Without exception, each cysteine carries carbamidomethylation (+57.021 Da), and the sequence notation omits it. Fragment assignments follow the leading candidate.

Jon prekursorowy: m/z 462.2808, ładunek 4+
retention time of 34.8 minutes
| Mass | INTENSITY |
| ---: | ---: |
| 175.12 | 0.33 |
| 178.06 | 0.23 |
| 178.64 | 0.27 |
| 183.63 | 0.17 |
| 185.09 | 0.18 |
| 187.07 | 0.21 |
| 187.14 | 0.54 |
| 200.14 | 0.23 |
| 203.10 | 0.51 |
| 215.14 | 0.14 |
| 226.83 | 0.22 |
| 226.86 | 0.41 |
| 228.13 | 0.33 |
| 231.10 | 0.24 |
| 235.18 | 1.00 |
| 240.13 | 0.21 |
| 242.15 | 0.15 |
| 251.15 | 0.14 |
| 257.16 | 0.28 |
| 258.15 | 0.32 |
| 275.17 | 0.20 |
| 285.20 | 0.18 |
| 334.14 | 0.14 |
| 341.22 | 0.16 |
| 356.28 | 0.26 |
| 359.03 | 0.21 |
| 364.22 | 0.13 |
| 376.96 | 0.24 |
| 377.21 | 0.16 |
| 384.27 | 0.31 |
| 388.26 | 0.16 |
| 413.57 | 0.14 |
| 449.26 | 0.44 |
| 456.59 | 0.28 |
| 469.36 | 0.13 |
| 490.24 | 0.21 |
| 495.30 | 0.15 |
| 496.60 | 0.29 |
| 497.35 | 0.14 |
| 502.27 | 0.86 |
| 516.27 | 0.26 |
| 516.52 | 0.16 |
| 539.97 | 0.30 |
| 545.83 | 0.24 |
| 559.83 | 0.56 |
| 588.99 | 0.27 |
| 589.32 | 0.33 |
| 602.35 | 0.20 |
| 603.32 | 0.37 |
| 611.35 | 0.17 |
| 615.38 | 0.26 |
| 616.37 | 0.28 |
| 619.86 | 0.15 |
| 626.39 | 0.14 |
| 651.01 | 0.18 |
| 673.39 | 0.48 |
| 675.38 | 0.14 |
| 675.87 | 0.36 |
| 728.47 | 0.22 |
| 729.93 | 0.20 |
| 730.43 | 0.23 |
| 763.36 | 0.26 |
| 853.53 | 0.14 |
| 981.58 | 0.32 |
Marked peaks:
m/z 183.63: b3-H2O(2+)
m/z 257.16: y2-H2O
m/z 258.15: y2-NH3
m/z 275.17: y2
m/z 285.20: b2
m/z 341.22: internal INL
m/z 356.28: a3
m/z 384.27: b3
m/z 388.26: y3
m/z 449.26: b11(3+)
m/z 469.36: a4
m/z 497.35: b4
m/z 559.83: b9(2+)
m/z 615.38: y5
m/z 616.37: b10(2+)
m/z 626.39: b5
m/z 673.39: b11(2+)
m/z 675.38: y11(2+)
m/z 728.47: y6
m/z 729.93: b12(2+)
m/z 730.43: b12(2+) 13C
m/z 853.53: b7
m/z 981.58: b8
Proposed sequence: RKVIEQVQHINLLQK - 0.99
Formula: C82H144N26O22
Error: -0.4 ppm
Bond coverage: 11 of 14
Protein's organism: Equus caballus
Observed mass: 1845.094 Da
Residues the ladder does not order: R1-K2, Q6-V7, Q14-K15

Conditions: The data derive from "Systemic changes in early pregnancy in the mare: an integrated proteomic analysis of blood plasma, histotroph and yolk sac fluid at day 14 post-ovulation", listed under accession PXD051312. The sample was prepared from Equus caballus. Experimental condition: health: non-pregnant; time: day 14 post-ovulation. Digestion was done with trypsin. Fragment ions were generated by HCD.